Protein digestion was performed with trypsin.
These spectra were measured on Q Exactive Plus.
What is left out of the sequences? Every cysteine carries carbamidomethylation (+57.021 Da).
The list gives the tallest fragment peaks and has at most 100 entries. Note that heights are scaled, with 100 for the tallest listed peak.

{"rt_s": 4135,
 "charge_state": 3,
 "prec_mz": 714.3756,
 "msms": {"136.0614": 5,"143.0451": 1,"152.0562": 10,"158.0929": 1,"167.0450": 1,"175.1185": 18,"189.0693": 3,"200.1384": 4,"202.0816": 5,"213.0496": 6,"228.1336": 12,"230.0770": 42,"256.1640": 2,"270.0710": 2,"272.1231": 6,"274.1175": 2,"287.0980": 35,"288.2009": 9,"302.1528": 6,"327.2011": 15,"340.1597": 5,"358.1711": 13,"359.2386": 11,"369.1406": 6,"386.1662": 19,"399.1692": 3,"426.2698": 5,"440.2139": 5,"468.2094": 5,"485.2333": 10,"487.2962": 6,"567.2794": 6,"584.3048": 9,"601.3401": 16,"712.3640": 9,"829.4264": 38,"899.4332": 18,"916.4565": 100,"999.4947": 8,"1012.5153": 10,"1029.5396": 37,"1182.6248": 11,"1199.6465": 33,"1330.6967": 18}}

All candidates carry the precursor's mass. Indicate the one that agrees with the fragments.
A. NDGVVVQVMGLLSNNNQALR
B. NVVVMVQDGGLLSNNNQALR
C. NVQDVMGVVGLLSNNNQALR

(A)
Matched b and y ions stand at 17 for A, 10 for B and 10 for C.

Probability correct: 99%
Peak assignments: 158.0929 is y1-NH3; 175.1185 is y1; 189.0693 is int. MG; 200.1384 is int. VQ-CO; 202.0816 is a2; 213.0496 is b2-NH3; 228.1336 is int. VQ; 230.0770 is b2; 256.1640 is int. GVV; 270.0710 is b3-NH3; 272.1231 is int. DGV; 287.0980 is b3; 288.2009 is y2; 302.1528 is int. MGL; 327.2011 is int. VVQ; 358.1711 is a4; 359.2386 is y3; 369.1406 is b4-NH3; 386.1662 is b4; 426.2698 is int. VVVQ; 468.2094 is b5-NH3; 485.2333 is b5; 487.2962 is y4; 567.2794 is b6-NH3; 584.3048 is b6; 601.3401 is y5; 712.3640 is b7; 829.4264 is y7; 899.4332 is y8-NH3; 916.4565 is y8; 999.4947 is b10; 1012.5153 is y9-NH3; 1029.5396 is y9; 1182.6248 is y11-NH3; 1199.6465 is y11; 1330.6967 is y12